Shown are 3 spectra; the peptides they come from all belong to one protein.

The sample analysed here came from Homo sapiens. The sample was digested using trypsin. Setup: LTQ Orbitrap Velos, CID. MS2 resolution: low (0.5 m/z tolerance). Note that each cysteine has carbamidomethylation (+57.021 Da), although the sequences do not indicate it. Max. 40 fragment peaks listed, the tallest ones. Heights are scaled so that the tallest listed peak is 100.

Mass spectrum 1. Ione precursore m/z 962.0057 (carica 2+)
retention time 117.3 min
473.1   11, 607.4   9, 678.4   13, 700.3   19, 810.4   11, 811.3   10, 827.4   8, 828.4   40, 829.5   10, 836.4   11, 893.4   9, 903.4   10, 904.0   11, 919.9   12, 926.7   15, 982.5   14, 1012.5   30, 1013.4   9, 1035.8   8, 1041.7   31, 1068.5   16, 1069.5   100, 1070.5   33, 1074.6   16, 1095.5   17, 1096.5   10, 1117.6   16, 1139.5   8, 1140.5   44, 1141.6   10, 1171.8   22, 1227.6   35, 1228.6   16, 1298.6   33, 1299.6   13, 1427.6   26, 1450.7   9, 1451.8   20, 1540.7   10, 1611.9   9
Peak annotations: 473.1: y4; 607.4: b6-H2O; 678.4: b7-H2O; 700.3: y6; 810.4: y7-H2O; 827.4: y16++; 828.4: y7; 829.5: y7 iso1; 836.4: b9-H2O; 893.4: b10-H2O; 982.5: b11; 1012.5: y9; 1013.4: y9 iso1; 1069.5: y10; 1070.5: y10 iso1; 1095.5: b12; 1096.5: b12 iso1; 1140.5: y11; 1141.6: y11 iso1; 1227.6: y12; 1228.6: y12 iso1; 1298.6: y13; 1299.6: y13 iso1; 1427.6: y14; 1450.7: b15; 1540.7: y15
Suggested sequence: TPAILEASAGAIQNLCAGR(+10)
ID confidence: 0.99
Alternative assignments: -

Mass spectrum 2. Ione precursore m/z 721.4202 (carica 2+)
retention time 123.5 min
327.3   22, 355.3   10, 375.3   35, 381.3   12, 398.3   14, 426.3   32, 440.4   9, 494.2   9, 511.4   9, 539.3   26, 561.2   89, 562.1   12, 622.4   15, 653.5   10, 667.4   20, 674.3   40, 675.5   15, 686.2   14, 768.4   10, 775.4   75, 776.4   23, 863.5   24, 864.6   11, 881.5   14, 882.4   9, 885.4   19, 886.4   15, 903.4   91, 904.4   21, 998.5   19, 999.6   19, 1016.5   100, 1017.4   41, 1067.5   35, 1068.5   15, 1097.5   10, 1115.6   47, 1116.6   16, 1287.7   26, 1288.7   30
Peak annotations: 327.3: b4; 375.3: y3; 426.3: b5; 539.3: b6; 561.2: y4; 562.1: y4 iso1; 667.4: b7; 674.3: y5; 675.5: y5 iso1; 768.4: b8; 775.4: y6; 776.4: y6 iso1; 863.5: b9-H2O; 864.6: b9-H2O iso1; 881.5: b9; 882.4: b9 iso1; 885.4: y7-H2O; 903.4: y7; 904.4: y7 iso1; 998.5: y8-H2O; 1016.5: y8; 1017.4: y8 iso1; 1067.5: b10; 1068.5: b10 iso1; 1097.5: y9-H2O; 1115.6: y9; 1116.6: y9 iso1; 1287.7: b12
Suggested sequence: AAALVLQTIWGYK(+8)
ID confidence: 0.99
Alternative assignments: -

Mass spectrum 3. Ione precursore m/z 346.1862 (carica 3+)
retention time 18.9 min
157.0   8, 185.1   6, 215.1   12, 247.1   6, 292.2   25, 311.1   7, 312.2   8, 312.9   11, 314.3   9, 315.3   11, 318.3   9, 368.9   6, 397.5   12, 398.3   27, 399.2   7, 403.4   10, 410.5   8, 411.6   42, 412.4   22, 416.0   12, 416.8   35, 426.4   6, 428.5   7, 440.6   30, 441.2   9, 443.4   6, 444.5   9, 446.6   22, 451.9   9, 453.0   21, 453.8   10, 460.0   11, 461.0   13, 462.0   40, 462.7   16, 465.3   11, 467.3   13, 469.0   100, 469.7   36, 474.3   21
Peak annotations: 157.0: b2; 185.1: y1; 368.9: y6++; 469.0: y9++
Suggested sequence: VGGSSVDLHR(+10)
ID confidence: 0.95
Alternative assignments: -

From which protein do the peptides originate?
Catenin delta-1 (CTNND1, O60716).

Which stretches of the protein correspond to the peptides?
VGGSSVDLHR (265-274), TPAILEASAGAIQNLCAGR (677-695), AAALVLQTIWGYK (821-833).

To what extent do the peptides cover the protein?
Coverage = 42/968 residues = 4%.